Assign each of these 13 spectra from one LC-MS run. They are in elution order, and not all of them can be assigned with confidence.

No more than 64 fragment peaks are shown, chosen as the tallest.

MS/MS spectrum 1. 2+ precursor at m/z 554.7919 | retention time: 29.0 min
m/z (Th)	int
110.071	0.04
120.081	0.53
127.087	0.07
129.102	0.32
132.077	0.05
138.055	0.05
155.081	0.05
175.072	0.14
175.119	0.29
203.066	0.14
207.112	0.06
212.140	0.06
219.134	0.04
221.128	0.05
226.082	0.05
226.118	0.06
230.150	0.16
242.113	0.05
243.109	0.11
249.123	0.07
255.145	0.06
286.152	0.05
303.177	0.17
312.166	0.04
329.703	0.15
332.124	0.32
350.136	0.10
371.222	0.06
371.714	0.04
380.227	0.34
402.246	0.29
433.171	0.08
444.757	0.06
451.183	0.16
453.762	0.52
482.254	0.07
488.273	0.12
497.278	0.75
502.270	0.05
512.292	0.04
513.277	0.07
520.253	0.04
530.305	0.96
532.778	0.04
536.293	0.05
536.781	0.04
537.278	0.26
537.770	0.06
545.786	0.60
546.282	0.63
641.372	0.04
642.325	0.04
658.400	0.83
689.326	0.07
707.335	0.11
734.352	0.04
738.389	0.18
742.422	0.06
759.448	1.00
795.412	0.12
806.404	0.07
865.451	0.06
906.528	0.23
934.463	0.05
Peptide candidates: {"DSFTKQVQR": "near certain, 99%"}
Precursor error: +1.8 ppm
Intensity explained: 80%
Source protein: Regucalcin (RGN, Q15493)
Observed mass: 1107.569 Da
Peak annotations: 175.119 (y1 +R), 303.177 (y2 +Q), 402.246 (y3 +V), 530.305 (y4 +Q), 658.400 (y5 +K), 329.703 (y5++), 759.448 (y6 +T), 380.227 (y6++), 453.762 (y7++ +F), 497.278 (y8++ +S), 203.066 (b2 +DS), 350.136 (b3 +F), 451.183 (b4 +T), 707.335 (b6 +KQ), 806.404 (b7 +V), 934.463 (b8 +Q), 286.152 (y2-NH3), 512.292 (y4-H2O), 513.277 (y4-NH3), 641.372 (y5-NH3), 742.422 (y6-NH3), 371.222 (y6-H2O++), 371.714 (y6-NH3++), 444.757 (y7-H2O++), 488.273 (y8-H2O++), 332.124 (b3-H2O), 433.171 (b4-H2O), 689.326 (b6-H2O), 175.072 (a2), 545.786 (precursor-H2O++), 546.282 (precursor-NH3++), 212.140 (int. TK-H2O), 221.128 (int. FT-CO), 230.150 (int. TK), 249.123 (int. FT), 120.081 (F immonium)

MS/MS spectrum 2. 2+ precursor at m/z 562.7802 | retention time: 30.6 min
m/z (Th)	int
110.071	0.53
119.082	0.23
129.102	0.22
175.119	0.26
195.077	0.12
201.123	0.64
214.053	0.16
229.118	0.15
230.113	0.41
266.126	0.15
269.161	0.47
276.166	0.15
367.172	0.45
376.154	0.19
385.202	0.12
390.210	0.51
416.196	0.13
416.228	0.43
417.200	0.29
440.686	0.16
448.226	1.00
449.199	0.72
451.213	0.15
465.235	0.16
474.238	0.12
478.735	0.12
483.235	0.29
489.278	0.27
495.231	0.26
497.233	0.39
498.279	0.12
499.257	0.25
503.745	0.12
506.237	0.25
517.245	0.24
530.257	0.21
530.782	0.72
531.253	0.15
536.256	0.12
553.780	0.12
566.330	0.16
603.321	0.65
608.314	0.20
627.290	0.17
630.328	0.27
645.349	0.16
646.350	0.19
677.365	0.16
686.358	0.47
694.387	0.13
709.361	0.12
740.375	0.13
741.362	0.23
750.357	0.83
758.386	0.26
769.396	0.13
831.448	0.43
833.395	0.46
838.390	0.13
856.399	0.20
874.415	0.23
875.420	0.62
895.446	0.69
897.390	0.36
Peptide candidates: {"TQHQLTM(ox)HI": "near certain, 99%"}
Precursor error: +1.3 ppm
Intensity explained: 43%
Source protein: Ras-responsive element-binding protein 1 (RREB1, Q92766)
Observed mass: 1123.546 Da
Peak annotations: 269.161 (y2 +HI), 416.196 (y3 +M(ox)), 517.245 (y4 +T), 630.328 (y5 +L), 758.386 (y6 +Q), 895.446 (y7 +H), 448.226 (y7++), 230.113 (b2 +TQ), 367.172 (b3 +H), 495.231 (b4 +Q), 608.314 (b5 +L), 709.361 (b6 +T), 856.399 (b7 +M(ox)), 497.233 (b8++ +H), 566.330 (y5-CH4SO), 694.387 (y6-CH4SO), 740.375 (y6-H2O), 741.362 (y6-NH3), 831.448 (y7-CH4SO), 416.228 (y7-CH4SO++), 503.745 (y8-NH3++), 838.390 (b7-H2O), 530.782 (precursor-CH4SO++), 553.780 (precursor-H2O++), 110.071 (H immonium)

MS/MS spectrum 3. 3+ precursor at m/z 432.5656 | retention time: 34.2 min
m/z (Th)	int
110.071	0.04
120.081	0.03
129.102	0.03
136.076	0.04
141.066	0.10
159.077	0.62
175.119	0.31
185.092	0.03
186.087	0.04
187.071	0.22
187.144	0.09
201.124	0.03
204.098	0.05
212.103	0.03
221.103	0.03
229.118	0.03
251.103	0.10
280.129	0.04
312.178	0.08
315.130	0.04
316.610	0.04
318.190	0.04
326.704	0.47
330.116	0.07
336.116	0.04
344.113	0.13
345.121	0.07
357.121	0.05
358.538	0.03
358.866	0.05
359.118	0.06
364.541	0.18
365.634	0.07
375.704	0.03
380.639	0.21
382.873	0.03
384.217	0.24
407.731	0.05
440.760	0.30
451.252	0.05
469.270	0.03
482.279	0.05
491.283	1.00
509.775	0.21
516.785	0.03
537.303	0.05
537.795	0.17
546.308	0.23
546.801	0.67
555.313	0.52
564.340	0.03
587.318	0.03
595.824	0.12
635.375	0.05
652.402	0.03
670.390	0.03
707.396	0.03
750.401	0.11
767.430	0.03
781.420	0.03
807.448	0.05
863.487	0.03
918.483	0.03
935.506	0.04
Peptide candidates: {"DAQTLDAIRHR": "near certain, 99%"}
Precursor error: +0.6 ppm
Intensity explained: 67%
Source protein: Zinc finger protein AEBP2 (AEBP2, Q6ZN18)
Observed mass: 1294.675 Da
Peak annotations: 175.119 (y1 +R), 312.178 (y2 +H), 652.402 (y5 +AIR), 326.704 (y5++), 767.430 (y6 +D), 384.217 (y6++), 440.760 (y7++ +L), 491.283 (y8++ +T), 555.313 (y9++ +Q), 187.071 (b2 +DA), 315.130 (b3 +Q), 451.252 (y3-NH3), 564.340 (y4-NH3), 635.375 (y5-NH3), 318.190 (y5-NH3++), 750.401 (y6-NH3), 375.704 (y6-NH3++), 863.487 (y7-NH3), 482.279 (y8-H2O++), 546.308 (y9-H2O++), 546.801 (y9-NH3++), 159.077 (a2), 201.124 (int. LD-CO), 229.118 (int. LD), 110.071 (H immonium)

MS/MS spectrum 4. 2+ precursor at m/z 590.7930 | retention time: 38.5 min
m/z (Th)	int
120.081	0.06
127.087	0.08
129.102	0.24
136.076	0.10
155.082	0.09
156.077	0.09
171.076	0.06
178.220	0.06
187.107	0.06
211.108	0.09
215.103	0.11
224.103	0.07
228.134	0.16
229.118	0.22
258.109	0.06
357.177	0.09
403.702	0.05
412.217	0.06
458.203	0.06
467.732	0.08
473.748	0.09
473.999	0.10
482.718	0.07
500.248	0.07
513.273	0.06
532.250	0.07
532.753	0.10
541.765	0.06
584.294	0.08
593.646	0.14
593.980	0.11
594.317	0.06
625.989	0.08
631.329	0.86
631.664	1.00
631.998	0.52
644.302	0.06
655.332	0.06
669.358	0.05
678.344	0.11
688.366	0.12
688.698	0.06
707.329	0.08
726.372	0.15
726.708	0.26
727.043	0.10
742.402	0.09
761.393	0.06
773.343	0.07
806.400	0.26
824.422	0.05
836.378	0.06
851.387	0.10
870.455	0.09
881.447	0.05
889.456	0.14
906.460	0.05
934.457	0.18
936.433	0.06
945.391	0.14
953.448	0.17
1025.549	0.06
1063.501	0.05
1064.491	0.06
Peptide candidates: {"VQM(ox)RFQQEV": "near certain, 99%"}
Precursor error: +0.7 ppm
Intensity explained: 27%
Source protein: DENN domain-containing protein 2D (DENND2D, Q9H6A0)
Observed mass: 1179.571 Da
Peak annotations: 953.448 (y7), 228.134 (b2 +VQ), 678.344 (b5 +M(ox)RF), 806.400 (b6 +Q), 403.702 (b6++), 934.457 (b7 +Q), 467.732 (b7++), 1063.501 (b8 +E), 532.250 (b8++), 229.118 (y2-H2O), 357.177 (y3-H2O), 889.456 (y7-CH4SO), 936.433 (y7-NH3), 1064.491 (y8-NH3), 211.108 (b2-NH3), 742.402 (b6-CH4SO), 870.455 (b7-CH4SO), 906.460 (a7), 120.081 (F immonium), 532.753 (b8++ 13C)

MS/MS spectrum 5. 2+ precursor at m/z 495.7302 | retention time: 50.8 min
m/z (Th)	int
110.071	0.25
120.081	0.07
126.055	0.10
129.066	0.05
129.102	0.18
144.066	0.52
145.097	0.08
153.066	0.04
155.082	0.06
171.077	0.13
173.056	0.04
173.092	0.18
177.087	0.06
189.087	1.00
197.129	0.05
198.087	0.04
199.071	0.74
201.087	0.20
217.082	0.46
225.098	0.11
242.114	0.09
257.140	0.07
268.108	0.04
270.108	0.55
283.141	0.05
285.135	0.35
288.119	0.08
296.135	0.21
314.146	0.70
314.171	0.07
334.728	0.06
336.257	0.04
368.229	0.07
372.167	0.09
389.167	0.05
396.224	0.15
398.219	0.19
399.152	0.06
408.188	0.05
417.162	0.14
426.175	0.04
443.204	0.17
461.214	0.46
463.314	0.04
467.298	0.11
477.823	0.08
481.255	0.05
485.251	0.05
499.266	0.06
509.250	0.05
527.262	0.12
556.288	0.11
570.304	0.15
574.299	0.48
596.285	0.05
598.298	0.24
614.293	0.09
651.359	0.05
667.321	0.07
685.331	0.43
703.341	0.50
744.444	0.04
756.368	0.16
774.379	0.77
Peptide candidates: {"DTAEIFHSA": "near certain, 99%"}
Precursor error: +0.4 ppm
Intensity explained: 76%
Source protein: Golgi-specific brefeldin A-resistance guanine nucleotide exchange factor 1 (GBF1, Q92538)
Observed mass: 989.446 Da
Peak annotations: 177.087 (y2 +SA), 314.146 (y3 +H), 461.214 (y4 +F), 574.299 (y5 +I), 703.341 (y6 +E), 774.379 (y7 +A), 217.082 (b2 +DT), 288.119 (b3 +A), 417.162 (b4 +E), 296.135 (y3-H2O), 443.204 (y4-H2O), 556.288 (y5-H2O), 685.331 (y6-H2O), 756.368 (y7-H2O), 199.071 (b2-H2O), 270.108 (b3-H2O), 399.152 (b4-H2O), 189.087 (a2), 389.167 (a4), 145.097 (int. TA-CO), 155.082 (int. TA-H2O), 173.092 (int. TA), 201.087 (int. AE), 225.098 (int. HS), 257.140 (int. FH-CO), 285.135 (int. FH), 314.171 (int. AEI), 372.167 (int. FHS), 398.219 (int. IFH), 485.251 (int. IFHS), 527.262 (int. EIFH), 110.071 (H immonium), 120.081 (F immonium)

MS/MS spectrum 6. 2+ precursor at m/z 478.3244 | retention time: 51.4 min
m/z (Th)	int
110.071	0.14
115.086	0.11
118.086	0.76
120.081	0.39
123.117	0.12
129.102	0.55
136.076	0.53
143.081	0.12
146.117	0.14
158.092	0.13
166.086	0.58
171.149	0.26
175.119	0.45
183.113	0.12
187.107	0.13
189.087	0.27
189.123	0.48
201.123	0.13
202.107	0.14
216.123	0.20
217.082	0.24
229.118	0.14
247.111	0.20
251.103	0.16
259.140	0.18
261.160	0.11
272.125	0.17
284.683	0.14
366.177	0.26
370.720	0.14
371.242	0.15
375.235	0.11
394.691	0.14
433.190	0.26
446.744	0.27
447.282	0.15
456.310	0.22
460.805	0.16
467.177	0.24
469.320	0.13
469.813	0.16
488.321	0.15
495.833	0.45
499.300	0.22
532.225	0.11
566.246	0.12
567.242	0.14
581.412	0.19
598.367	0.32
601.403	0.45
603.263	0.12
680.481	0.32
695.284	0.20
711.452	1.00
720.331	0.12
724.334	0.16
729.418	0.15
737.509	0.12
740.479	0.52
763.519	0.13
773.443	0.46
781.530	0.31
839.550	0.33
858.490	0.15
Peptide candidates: {"VVRLLVTR": "near certain, 99%"}
Precursor error: +0.4 ppm
Intensity explained: 24%
Source protein: Tax1-binding protein 3 (TAX1BP3, O14907)
Observed mass: 954.634 Da
Peak annotations: 175.119 (y1 +R), 375.235 (y3 +VT), 488.321 (y4 +L), 601.403 (y5 +L), 581.412 (b5), 680.481 (b6 +V), 781.530 (b7 +T), 158.092 (y1-NH3), 259.140 (y2-NH3), 740.479 (y6-NH3), 839.550 (y7-NH3), 763.519 (b7-H2O), 171.149 (a2), 469.320 (precursor-H2O++), 469.813 (precursor-NH3++)

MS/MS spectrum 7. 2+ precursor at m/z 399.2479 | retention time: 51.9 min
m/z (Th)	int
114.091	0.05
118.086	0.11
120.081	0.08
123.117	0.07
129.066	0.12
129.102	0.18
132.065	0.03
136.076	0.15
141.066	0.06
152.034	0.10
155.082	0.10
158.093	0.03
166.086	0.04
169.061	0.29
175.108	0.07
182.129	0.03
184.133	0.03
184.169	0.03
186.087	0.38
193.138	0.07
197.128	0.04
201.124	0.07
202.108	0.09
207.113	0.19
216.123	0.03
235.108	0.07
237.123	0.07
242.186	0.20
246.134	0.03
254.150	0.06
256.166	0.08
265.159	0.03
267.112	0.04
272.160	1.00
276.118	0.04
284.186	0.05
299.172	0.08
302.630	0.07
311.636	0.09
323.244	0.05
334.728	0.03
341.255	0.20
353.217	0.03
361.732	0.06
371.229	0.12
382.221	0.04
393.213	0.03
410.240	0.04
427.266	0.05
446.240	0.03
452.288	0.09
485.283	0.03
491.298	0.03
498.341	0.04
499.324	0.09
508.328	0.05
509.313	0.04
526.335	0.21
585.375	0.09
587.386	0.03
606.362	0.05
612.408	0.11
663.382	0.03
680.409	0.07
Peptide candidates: {"GQLKVPGV": "near certain, 99%"}
Precursor error: +0.7 ppm
Intensity explained: 58%
Source protein: Beta-glucuronidase (GUSB, P08236)
Observed mass: 796.481 Da
Peak annotations: 118.086 (y1 +V), 175.108 (y2 +G), 272.160 (y3 +P), 371.229 (y4 +V), 499.324 (y5 +K), 612.408 (y6 +L), 186.087 (b2 +GQ), 299.172 (b3 +L), 427.266 (b4 +K), 526.335 (b5 +V), 680.409 (b7 +PG), 254.150 (y3-H2O), 353.217 (y4-H2O), 169.061 (b2-NH3), 410.240 (b4-NH3), 508.328 (b5-H2O), 509.313 (b5-NH3), 606.362 (b6-NH3), 663.382 (b7-NH3), 158.093 (a2), 498.341 (a5), 155.082 (int. PG), 197.128 (int. VP), 242.186 (int. LK), 341.255 (int. LKV)

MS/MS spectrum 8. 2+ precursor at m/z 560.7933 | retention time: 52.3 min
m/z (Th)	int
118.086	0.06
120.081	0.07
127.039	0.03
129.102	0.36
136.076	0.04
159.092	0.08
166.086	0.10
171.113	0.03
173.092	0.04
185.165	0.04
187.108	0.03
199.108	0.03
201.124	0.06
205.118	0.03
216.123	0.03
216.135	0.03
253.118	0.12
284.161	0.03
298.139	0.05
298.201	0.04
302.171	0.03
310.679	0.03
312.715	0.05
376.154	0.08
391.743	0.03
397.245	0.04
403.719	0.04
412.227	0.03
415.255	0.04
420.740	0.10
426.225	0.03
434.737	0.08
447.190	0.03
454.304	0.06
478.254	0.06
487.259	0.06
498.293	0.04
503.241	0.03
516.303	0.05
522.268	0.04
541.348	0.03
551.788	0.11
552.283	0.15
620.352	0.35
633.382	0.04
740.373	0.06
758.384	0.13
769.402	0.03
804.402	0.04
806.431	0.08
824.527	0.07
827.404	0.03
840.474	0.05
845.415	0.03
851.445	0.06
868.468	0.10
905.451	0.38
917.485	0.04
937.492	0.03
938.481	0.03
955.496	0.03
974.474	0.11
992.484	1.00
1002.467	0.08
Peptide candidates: {"KSFSRYVSF": "near certain, 99%"}
Precursor error: +0.7 ppm
Intensity explained: 54%
Observed mass: 1119.572 Da
Peak annotations: 166.086 (y1 +F), 253.118 (y2 +S), 758.384 (y6), 905.451 (y7 +F), 992.484 (y8 +S), 216.135 (b2 +KS), 769.402 (b6), 868.468 (b7 +V), 434.737 (b7++), 955.496 (b8 +S), 478.254 (b8++), 740.373 (y6-H2O), 974.474 (y8-H2O), 199.108 (b2-NH3), 851.445 (b7-NH3), 426.225 (b7-NH3++), 937.492 (b8-H2O), 938.481 (b8-NH3), 840.474 (a7), 551.788 (precursor-H2O++), 552.283 (precursor-NH3++), 187.108 (int. VS), 120.081 (F immonium), 136.076 (Y immonium)

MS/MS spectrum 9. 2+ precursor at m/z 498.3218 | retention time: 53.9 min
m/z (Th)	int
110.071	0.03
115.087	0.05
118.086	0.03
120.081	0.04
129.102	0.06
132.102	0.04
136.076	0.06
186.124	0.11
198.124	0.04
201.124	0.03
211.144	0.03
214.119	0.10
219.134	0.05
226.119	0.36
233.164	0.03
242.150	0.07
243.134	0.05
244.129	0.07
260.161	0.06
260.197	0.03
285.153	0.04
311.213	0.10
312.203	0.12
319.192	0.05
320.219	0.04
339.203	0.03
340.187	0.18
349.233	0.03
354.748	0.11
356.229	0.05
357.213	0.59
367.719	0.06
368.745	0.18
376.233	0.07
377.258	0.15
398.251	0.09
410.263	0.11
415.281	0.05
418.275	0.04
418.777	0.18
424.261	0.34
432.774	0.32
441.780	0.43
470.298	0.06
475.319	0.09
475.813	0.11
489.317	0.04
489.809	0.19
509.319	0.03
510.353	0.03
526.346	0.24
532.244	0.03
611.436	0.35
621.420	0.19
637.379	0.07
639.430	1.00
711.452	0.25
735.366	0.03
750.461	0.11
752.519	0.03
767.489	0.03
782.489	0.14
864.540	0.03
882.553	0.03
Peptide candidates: {"RQLKLPQI": "near certain, 98%"}
Precursor error: +0.3 ppm
Intensity explained: 60%
Source protein: Charged multivesicular body protein 2a (CHMP2A, O43633)
Observed mass: 994.629 Da
Peak annotations: 132.102 (y1 +I), 260.161 (y2 +Q), 357.213 (y3 +P), 470.298 (y4 +L), 398.251 (b3 +RQL), 526.346 (b4 +K), 639.430 (b5 +L), 320.219 (b5++), 368.745 (b6++ +P), 864.540 (b7 +Q), 432.774 (b7++), 242.150 (y2-H2O), 243.134 (y2-NH3), 339.203 (y3-H2O), 340.187 (y3-NH3), 509.319 (b4-NH3), 621.420 (b5-H2O), 311.213 (b5-H2O++), 424.261 (b7-NH3++), 611.436 (a5), 489.317 (precursor-H2O++), 489.809 (precursor-NH3++), 198.124 (int. PQ-CO), 211.144 (int. LP), 226.119 (int. PQ)

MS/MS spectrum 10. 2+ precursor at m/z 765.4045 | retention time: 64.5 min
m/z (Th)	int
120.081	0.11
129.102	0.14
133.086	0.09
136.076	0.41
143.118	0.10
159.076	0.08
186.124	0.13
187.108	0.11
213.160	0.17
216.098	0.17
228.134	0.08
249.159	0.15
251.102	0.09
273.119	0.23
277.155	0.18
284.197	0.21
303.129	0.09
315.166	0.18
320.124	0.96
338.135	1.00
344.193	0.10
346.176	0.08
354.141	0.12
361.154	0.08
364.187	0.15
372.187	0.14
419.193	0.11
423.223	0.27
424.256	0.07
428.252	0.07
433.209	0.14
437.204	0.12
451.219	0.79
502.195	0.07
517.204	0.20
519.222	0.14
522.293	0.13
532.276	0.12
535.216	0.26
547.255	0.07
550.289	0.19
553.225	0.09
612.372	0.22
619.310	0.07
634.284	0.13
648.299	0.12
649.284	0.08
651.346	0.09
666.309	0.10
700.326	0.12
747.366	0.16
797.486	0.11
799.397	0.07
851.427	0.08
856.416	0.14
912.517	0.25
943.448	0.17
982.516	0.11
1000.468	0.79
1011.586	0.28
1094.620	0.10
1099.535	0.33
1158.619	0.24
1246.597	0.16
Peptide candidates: {"SANVM(ox)VDGKPVNLGL": "very likely, 90%"}
Precursor error: +1.6 ppm
Intensity explained: 18%
Observed mass: 1528.794 Da
Peak annotations: 612.372 (y6), 797.486 (y8 +GK), 912.517 (y9 +D), 1011.586 (y10 +V), 1158.619 (y11 +M(ox)), 159.076 (b2 +SA), 273.119 (b3 +N), 372.187 (b4 +V), 519.222 (b5 +M(ox)), 284.197 (y3-H2O), 1094.620 (y11-CH4SO), 502.195 (b5-NH3), 344.193 (a4)

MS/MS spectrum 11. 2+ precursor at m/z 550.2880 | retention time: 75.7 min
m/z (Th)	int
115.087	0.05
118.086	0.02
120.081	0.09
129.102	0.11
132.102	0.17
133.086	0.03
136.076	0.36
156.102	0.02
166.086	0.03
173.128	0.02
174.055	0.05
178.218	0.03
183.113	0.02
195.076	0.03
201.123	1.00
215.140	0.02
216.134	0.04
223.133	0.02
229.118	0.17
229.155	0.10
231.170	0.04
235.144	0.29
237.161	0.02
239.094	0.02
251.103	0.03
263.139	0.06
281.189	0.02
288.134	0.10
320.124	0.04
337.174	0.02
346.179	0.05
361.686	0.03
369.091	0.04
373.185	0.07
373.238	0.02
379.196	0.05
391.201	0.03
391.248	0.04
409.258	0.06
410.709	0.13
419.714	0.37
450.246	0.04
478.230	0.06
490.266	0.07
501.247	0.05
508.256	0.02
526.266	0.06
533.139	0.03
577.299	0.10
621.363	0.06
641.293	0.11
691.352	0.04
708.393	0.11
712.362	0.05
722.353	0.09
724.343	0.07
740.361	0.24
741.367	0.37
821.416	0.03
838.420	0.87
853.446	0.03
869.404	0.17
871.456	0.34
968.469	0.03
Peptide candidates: {"DIYSKFDVI": "near certain, 99%"}
Precursor error: +1.6 ppm
Intensity explained: 41%
Observed mass: 1098.561 Da
Peak annotations: 132.102 (y1 +I), 231.170 (y2 +V), 621.363 (y5 +KFD), 708.393 (y6 +S), 871.456 (y7 +Y), 229.118 (b2 +DI), 869.404 (b7), 968.469 (b8 +V), 853.446 (y7-H2O), 201.123 (a2), 379.196 (int. YSK), 391.201 (int. KFD), 478.230 (int. SKFD), 490.266 (int. KFDV), 526.266 (int. YSKF), 120.081 (F immonium), 136.076 (Y immonium)

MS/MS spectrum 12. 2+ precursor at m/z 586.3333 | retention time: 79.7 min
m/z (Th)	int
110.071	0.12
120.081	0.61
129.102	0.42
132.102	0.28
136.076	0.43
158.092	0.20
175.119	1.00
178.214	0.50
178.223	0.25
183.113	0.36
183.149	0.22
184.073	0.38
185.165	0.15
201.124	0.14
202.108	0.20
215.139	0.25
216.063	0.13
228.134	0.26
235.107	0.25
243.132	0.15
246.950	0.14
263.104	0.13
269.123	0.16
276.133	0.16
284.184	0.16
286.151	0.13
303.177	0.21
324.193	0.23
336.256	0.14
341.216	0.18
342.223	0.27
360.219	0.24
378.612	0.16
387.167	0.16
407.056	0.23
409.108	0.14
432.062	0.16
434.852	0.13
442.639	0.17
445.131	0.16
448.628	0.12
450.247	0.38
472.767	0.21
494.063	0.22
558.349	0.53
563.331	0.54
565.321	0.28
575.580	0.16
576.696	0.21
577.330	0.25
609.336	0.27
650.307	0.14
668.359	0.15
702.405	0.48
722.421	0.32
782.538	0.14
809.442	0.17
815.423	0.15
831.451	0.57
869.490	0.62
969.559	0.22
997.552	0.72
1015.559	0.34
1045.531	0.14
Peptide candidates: {"(pyro)-QVLERLFQR": "near certain, 99%"}
Precursor error: +0.9 ppm
Intensity explained: 48%
Source protein: BTB/POZ domain-containing protein KCTD15 (KCTD15, Q96SI1)
Observed mass: 1170.652 Da
Peak annotations: 175.119 (y1 +R), 303.177 (y2 +Q), 450.247 (y3 +F), 563.331 (y4 +L), 360.219 (y5++ +R), 324.193 (b3 +(pyro)-QVL), 609.336 (b5 +ER), 722.421 (b6 +L), 869.490 (b7 +F), 997.552 (b8 +Q), 158.092 (y1-NH3), 286.151 (y2-NH3), 702.405 (y5-NH3), 831.451 (y6-NH3), 472.767 (y7-NH3++), 183.113 (a2), 969.559 (a8), 577.330 (precursor-H2O++), 215.139 (int. LE-CO), 243.132 (int. LE), 276.133 (int. FQ), 120.081 (F immonium)

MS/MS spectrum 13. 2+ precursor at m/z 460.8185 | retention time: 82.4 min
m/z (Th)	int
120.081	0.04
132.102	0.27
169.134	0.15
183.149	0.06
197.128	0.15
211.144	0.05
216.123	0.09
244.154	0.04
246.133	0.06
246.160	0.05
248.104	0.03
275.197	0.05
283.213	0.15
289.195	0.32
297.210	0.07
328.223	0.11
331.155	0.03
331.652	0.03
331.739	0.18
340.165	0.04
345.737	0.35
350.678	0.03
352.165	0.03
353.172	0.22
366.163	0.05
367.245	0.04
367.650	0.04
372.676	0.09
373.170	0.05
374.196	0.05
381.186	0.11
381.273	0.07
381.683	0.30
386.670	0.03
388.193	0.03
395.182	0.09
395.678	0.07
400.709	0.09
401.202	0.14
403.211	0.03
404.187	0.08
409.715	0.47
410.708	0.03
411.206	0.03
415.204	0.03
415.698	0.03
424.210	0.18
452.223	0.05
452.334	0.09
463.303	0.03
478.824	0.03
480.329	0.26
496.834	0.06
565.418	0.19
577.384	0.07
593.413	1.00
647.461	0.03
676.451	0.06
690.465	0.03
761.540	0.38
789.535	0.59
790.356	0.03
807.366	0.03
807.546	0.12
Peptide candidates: {"LPRLIPVL": "toss-up, 50%", "IPRLIPVI": "toss-up, 50%"}
The I/L forms fit the peaks equally well.
Observed mass: 919.622 Da
Peak annotations for the leading candidate: 132.102 (y1 +L), 328.223 (y3 +PV), 807.546 (y7), 211.144 (b2 +LP), 367.245 (b3 +R), 480.329 (b4 +L), 593.413 (b5 +I), 297.210 (b5++), 690.465 (b6 +P), 345.737 (b6++), 789.535 (b7 +V), 463.303 (b4-NH3), 183.149 (a2), 452.334 (a4), 565.418 (a5), 761.540 (a7), 577.384 (int. PRLIP), 676.451 (int. PRLIPV)

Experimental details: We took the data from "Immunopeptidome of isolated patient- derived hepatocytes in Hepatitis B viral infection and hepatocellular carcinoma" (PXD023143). Sample from Homo sapiens. The sample: extract: HLA-I bound peptides (immunoprecipitation). No protease digestion was performed before the peptides were measured. The spectra come from Orbitrap Fusion Lumos, and fragmentation was by HCD.